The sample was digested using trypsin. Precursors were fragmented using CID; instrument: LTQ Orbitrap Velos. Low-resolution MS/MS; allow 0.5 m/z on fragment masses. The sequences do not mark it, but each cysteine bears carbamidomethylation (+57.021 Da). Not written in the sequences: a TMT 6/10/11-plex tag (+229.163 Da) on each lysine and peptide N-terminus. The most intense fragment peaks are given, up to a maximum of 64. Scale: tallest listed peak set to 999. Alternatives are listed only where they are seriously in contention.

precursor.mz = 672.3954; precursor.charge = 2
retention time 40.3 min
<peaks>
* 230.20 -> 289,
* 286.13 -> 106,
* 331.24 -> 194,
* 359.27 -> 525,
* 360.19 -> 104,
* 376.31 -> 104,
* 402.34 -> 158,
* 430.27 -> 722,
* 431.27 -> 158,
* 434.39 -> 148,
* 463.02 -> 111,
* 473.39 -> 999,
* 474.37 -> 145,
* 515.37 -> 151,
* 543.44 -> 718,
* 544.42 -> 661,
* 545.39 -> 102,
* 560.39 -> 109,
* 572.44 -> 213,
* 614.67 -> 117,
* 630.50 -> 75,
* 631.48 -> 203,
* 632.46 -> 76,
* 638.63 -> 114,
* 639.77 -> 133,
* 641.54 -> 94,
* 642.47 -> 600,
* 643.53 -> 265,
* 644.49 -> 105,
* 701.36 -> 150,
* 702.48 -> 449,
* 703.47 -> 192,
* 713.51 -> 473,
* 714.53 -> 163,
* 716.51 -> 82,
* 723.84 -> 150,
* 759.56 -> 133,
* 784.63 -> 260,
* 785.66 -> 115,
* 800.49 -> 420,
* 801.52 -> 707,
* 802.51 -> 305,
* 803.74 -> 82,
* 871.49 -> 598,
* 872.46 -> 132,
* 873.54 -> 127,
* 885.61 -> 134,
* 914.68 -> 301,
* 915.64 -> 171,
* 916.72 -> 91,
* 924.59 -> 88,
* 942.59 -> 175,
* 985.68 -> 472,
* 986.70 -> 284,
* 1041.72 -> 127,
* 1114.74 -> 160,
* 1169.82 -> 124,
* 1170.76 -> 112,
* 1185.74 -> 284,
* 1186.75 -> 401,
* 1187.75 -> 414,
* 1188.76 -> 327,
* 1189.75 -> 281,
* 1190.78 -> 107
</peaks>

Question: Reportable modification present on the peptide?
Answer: No, nothing to report.

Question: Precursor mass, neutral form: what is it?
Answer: Evaluating 2 × (m/z − 1.00728) gives 1342.776 Da.

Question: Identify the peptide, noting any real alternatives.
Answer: EAIVAATGVQR - 0.99

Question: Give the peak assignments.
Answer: y5 (560.39) | y6 (631.48) | y7 (702.48) | y8 (801.52) | y9 (914.68) | y10 (985.68) | b1 (359.27) | b2 (430.27) | b3 (543.44) | b4 (642.47) | b5 (713.51) | b6 (784.63) | b7 (885.61) | b8 (942.59) | b9 (1041.72) | b10 (1169.82) | b8-H2O (924.59) | a1 (331.24) | a3 (515.37) | y3 or a2 (402.34) | b1 iso1 (360.19) | b2 iso1 (431.27) | y6 iso1 (632.46) | b4 iso1 (643.53) | y7 iso1 (703.47) | b5 iso1 (714.53) | b6 iso1 (785.66) | y8 iso1 (802.51) | y9 iso1 (915.64) | y10 iso1 (986.70) | b10 iso1 (1170.76)